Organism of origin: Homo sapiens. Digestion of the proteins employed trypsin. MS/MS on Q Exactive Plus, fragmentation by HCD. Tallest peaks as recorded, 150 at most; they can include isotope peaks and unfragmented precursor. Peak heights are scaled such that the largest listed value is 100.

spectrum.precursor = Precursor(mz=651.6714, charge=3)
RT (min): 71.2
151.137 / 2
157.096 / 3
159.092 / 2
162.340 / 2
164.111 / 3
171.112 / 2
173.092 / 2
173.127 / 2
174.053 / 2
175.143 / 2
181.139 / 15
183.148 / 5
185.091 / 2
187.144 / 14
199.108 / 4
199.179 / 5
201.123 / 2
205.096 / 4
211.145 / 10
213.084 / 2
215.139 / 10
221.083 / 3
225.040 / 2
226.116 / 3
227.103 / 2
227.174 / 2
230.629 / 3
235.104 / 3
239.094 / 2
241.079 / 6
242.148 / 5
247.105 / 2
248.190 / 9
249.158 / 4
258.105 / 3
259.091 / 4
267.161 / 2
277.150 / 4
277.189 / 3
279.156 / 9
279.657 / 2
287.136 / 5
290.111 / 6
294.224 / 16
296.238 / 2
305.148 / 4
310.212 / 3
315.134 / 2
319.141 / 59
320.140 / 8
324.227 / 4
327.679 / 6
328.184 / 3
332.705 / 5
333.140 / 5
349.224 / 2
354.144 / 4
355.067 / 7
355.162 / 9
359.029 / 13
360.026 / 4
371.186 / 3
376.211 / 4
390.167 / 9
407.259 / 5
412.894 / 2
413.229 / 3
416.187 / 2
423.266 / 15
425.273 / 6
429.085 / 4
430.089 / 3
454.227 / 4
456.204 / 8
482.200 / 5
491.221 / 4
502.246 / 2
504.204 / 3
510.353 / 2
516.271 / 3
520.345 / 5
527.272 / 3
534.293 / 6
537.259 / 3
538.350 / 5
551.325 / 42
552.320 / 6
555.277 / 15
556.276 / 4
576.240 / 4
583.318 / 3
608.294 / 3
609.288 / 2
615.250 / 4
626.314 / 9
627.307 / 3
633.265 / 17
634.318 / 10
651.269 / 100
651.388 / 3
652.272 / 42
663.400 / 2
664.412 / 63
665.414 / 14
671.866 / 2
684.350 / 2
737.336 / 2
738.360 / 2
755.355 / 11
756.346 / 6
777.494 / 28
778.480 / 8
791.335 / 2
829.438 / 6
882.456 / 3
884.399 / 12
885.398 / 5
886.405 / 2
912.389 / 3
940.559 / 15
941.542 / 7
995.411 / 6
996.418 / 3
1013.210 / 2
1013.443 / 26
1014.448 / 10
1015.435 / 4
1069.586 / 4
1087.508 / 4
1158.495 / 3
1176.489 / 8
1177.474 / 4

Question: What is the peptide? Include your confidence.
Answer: TPEQVAEEEYLLQELR(+6.02)
P(correct): 0.99

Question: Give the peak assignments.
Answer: 164.111 -> y1-NH3, 171.112 -> a2, 181.139 -> y1, 199.108 -> b2, 199.179 -> int. LL-CO, 227.103 -> int. PE, 227.174 -> int. LL, 242.148 -> int. LQ, 259.091 -> int. EE, 267.161 -> y4-H2O²⁺, 294.224 -> y2, 332.705 -> y5²⁺, 355.162 -> int. PEQ, 423.266 -> y3, 454.227 -> int. PEQV, 534.293 -> y4-NH3, 551.325 -> y4, 555.277 -> b5, 556.276 -> b5 isotope, 609.288 -> b6-NH3, 626.314 -> b6, 664.412 -> y5, 665.414 -> y5 isotope, 755.355 -> b7, 777.494 -> y6, 884.399 -> b8, 885.398 -> b8 isotope, 886.405 -> b8 2nd isotope, 940.559 -> y7, 1013.443 -> b9, 1014.448 -> b9 isotope, 1158.495 -> b10-H2O

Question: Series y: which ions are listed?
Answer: y1, y2, y3, y4, y5, y6 and y7.